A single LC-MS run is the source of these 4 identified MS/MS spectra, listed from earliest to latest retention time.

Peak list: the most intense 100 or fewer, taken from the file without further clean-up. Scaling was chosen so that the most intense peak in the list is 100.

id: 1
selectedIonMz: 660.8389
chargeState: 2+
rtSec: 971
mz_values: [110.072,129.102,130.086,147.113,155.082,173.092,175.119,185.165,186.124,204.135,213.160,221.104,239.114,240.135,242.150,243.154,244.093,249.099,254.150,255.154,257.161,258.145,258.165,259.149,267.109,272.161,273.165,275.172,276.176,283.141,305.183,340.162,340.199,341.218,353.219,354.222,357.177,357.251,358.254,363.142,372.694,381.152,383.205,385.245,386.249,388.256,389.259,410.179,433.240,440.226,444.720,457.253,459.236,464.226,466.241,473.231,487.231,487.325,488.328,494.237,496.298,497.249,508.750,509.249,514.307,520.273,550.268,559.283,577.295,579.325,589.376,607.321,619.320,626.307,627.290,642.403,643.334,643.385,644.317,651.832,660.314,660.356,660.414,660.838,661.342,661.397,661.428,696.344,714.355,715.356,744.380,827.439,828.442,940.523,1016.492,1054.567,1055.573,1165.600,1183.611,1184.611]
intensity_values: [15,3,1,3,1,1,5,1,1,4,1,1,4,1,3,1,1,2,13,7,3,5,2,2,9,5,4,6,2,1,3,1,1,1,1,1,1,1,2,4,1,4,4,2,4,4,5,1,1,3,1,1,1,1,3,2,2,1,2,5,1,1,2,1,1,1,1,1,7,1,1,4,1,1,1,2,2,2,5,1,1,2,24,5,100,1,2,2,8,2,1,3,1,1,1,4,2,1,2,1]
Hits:
1. HENIIHGSGATGK - 0.99
Precursor mass error: +3.8 ppm
Species: Homo sapiens
Peak annotations:
110.072,immonium H
129.102,y(1)-H2O
130.086,y(1)-NH3
147.113,y(1)
155.082,AT-H2O internal
173.092,AT internal
186.124,y(2)-H2O
204.135,y(2)
239.114,a(2)
244.093,EN internal
249.099,b(2)-H2O
267.109,b(2)
305.183,y(3)
341.218,NII internal
357.177,ENI internal
363.142,b(3)-H2O
372.694,b(6)²⁺
381.152,b(3)
433.240,y(5)
444.720,b(8)²⁺
464.226,b(9)-H2O²⁺
466.241,a(4)
473.231,b(9)²⁺
494.237,b(4)
508.750,b(10)²⁺
509.249,b(10)²⁺ isotope
520.273,y(6)
550.268,b(11)-H2O²⁺
577.295,y(7)
579.325,a(5)
607.321,b(5)
651.832,precursor-H2O²⁺
660.838,precursor²⁺
696.344,y(8)-H2O
714.355,y(8)
715.356,y(8) isotope
744.380,b(6)
827.439,y(9)
828.442,y(9) isotope
940.523,y(10)
1016.492,b(10)
1054.567,y(11)
1055.573,y(11) isotope
1165.600,y(12)-H2O
1183.611,y(12)
1184.611,y(12) isotope

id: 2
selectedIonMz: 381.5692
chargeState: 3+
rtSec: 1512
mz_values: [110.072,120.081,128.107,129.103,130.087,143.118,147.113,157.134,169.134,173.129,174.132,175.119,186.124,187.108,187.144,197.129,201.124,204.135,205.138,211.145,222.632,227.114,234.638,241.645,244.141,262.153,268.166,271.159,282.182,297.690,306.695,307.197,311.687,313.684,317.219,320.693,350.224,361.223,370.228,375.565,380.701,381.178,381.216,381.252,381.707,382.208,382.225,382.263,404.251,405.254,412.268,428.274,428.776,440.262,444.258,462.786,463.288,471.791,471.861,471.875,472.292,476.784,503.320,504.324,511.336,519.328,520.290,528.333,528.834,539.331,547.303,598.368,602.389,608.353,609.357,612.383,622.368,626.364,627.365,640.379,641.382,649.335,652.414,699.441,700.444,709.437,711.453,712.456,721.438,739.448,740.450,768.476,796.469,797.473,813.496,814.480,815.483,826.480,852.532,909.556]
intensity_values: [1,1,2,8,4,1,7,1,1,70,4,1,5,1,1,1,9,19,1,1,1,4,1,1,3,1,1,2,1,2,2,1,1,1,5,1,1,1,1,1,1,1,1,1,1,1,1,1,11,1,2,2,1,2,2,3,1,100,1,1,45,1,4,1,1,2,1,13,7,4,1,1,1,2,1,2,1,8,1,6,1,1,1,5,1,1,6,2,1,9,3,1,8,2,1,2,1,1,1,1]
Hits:
1. SLSRPVVSLGK - 0.99
Precursor mass error: +3.4 ppm
Species: Homo sapiens
Peak annotations:
129.103,y(1)-H2O
130.087,y(1)-NH3
147.113,y(1)
169.134,PV-CO internal
173.129,a(2)
174.132,a(2) isotope
186.124,y(2)-H2O
187.108,y(2)-NH3
197.129,PV internal
201.124,b(2)
204.135,y(2)
205.138,y(2) isotope
222.632,b(4)²⁺
244.141,SR internal
262.153,b(5)-H2O²⁺
271.159,b(5)²⁺
311.687,b(6)-H2O²⁺
317.219,y(3)
320.693,b(6)²⁺
350.224,y(7)²⁺
361.223,b(7)-H2O²⁺
370.228,b(7)²⁺
375.565,precursor-H2O³⁺
404.251,y(4)
405.254,y(4) isotope
428.274,y(8)²⁺
428.776,y(8)²⁺ isotope
440.262,SRPV internal
444.258,b(4)
462.786,y(9)-H2O²⁺
463.288,y(9)-H2O²⁺ isotope
471.791,y(9)²⁺
472.292,y(9)²⁺ isotope
503.320,y(5)
504.324,y(5) isotope
519.328,y(10)-H2O²⁺
528.333,y(10)²⁺
528.834,y(10)²⁺ isotope
602.389,y(6)
612.383,a(6)
622.368,b(6)-H2O
640.379,b(6)
641.382,b(6) isotope
699.441,y(7)
700.444,y(7) isotope
711.453,a(7)
712.456,a(7) isotope
721.438,b(7)-H2O
739.448,b(7)
740.450,b(7) isotope
826.480,b(8)

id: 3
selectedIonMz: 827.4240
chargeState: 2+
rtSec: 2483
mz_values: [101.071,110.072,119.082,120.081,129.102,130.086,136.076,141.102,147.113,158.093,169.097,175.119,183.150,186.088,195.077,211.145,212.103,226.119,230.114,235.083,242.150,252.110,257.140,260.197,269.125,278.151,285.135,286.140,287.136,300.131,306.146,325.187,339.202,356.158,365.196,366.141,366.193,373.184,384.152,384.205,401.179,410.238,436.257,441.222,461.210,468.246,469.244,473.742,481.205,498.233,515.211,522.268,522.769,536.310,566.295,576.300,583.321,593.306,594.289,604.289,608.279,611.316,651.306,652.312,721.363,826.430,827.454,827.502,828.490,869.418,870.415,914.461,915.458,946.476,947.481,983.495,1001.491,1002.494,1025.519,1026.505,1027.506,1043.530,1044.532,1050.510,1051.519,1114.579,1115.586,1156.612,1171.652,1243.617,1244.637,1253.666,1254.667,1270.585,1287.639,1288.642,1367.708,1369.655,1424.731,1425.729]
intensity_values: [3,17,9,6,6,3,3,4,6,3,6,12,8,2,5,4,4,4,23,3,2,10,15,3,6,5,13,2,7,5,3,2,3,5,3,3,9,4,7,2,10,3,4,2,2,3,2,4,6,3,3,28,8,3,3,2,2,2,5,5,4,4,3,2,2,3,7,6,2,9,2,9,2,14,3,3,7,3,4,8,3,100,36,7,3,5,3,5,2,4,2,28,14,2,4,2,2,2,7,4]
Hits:
1. TQGNPLPPQIFNGDR - 0.99
Precursor mass error: +3.9 ppm
Species: Homo sapiens
Peak annotations:
101.071,immonium Q
120.081,immonium F
158.093,y(1)-NH3
175.119,y(1)
183.150,PL-CO internal
186.088,QG internal
211.145,PL internal
212.103,b(2)-H2O
226.119,PQ internal
230.114,b(2)
242.150,QI internal
269.125,b(3)-H2O
287.136,b(3)
300.131,QGN internal
325.187,NPL internal
339.202,PQI internal
373.184,a(4)
384.152,b(4)-NH3
401.179,b(4)
436.257,LPPQ internal
461.210,y(4)
473.742,y(8)²⁺
481.205,b(5)-NH3
498.233,b(5)
522.268,y(9)²⁺
522.769,y(9)²⁺ isotope
583.321,a(6)
593.306,b(6)-H2O
594.289,b(6)-NH3
608.279,y(5)
611.316,b(6)
721.363,y(6)
946.476,y(8)
947.481,y(8) isotope
1025.519,y(9)-H2O
1026.505,y(9)-NH3
1027.506,y(9)-NH3 isotope
1043.530,y(9)
1044.532,y(9) isotope
1156.612,y(10)
1253.666,y(11)
1254.667,y(11) isotope
1367.708,y(12)
1424.731,y(13)
1425.729,y(13) isotope

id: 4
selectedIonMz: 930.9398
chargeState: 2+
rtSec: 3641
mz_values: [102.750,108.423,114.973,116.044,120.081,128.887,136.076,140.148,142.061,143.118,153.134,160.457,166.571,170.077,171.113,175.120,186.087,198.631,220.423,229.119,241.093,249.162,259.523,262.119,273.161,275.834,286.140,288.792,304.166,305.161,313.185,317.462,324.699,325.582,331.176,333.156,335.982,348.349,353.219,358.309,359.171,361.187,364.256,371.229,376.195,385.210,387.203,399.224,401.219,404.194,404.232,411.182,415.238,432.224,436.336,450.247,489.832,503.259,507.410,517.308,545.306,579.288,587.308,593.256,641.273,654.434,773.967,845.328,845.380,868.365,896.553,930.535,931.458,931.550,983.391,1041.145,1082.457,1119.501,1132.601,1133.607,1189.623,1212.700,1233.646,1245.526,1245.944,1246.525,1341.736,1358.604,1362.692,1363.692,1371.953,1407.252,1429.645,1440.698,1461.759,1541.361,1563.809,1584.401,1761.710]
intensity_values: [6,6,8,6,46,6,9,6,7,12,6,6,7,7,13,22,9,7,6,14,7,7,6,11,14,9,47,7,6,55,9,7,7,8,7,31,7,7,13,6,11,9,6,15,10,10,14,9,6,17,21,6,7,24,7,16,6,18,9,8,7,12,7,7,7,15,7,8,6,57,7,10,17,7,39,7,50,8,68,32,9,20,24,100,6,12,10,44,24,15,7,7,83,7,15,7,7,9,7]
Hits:
1. AGGFVALYVDC[Carbamidomethyl]EEFQR - 0.99
Precursor mass error: +7.4 ppm
Species: Homo sapiens
Peak annotations:
120.081,immonium F
136.076,immonium Y
175.120,y(1)
186.087,b(3)
262.119,GGF internal
304.166,GFV internal
305.161,a(4)
333.156,b(4)
361.187,GGFV internal
404.232,a(5)
432.224,b(5)
450.247,y(3)
503.259,b(6)
579.288,y(4)
868.365,y(6)
983.391,y(7)
1082.457,y(8)
1245.526,y(9)
1246.525,y(9) isotope
1358.604,y(10)
1429.645,y(11)

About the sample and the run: Species: Homo sapiens. Experimental condition: clinical group: histologically normal; time: adult; material: kidney; extract: basic reversed-phase peptide fractionation; method: basic reversed-phase fractionation, LTQ Orbitrap Velos; fraction: 21. Peptides were fragmented with HCD.